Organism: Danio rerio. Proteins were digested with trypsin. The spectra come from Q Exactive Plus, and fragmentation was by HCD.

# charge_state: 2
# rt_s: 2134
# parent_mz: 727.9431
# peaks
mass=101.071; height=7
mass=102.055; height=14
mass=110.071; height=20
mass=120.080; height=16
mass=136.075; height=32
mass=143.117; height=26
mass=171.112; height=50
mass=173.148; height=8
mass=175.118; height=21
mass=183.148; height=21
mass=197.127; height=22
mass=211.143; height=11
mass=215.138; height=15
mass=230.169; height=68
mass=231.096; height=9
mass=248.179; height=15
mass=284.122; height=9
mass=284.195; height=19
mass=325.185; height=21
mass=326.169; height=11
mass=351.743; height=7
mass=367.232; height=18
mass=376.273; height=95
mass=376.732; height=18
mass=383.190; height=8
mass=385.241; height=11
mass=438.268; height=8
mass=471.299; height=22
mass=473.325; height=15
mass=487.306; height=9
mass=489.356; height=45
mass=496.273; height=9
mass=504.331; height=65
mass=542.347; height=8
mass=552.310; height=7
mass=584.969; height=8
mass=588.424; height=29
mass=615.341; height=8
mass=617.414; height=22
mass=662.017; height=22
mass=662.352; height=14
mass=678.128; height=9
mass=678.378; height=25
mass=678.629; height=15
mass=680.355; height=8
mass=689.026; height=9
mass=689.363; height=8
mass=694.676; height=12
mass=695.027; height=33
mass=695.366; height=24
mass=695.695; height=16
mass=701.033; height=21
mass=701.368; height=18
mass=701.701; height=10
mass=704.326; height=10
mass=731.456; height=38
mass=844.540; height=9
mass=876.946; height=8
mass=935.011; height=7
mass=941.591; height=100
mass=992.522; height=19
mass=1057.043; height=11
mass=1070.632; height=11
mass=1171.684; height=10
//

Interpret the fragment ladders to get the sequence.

Neutral precursor mass: 1453.872 Da, from m/z 727.9431 at charge 2+.

From the C-terminus, the y series, with water plus one proton (19.018) as its origin:
y1 376.273: +357.255 = K(+229.16)
y2 504.331: +128.058 = Q
y3 617.414: +113.083 = L/I
y4 731.456: +114.042 = N
y5 844.540: +113.084 = L/I
y6 941.591: +97.051 = P
y7 1070.632: +129.041 = E
y8 1171.684: +101.052 = T
How far from the last y ion to MH+? 283.19 = residues not identified by this step

b ions, from the N-terminus, starting at a proton (1.007):
b2 171.112: +170.105 = a gap that may be A + V, or G + L/I (this step gives no order)
b3 284.195: +113.083 = L/I
b4 385.241: +101.046 = T

Result: [gap 170.105]LTEPLNLQK(tmt), incomplete where a mass is shown. Each L may be isoleucine.

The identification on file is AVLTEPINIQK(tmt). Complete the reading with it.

170.105 Da is AV, whose residues add up to 170.106.
Peptide mass: 1453.871 Da (calculated).

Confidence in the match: very high, 99%
Peak identities: imm(Q) at 101.071, imm(E) at 102.055, a2 at 143.117, b2 at 171.112, intact tag at 230.169, b3 at 284.195, int(PIN) at 325.185, b4-H2O at 367.232, y1 at 376.273, b4 at 385.241, int(PINI) at 438.268, y6^2 at 471.299, y2-NH3 at 487.306, b5-H2O at 496.273, y2 at 504.331, y3 at 617.414, y4 at 731.456, y5 at 844.540, y6 at 941.591, y7 at 1070.632, y8 at 1171.684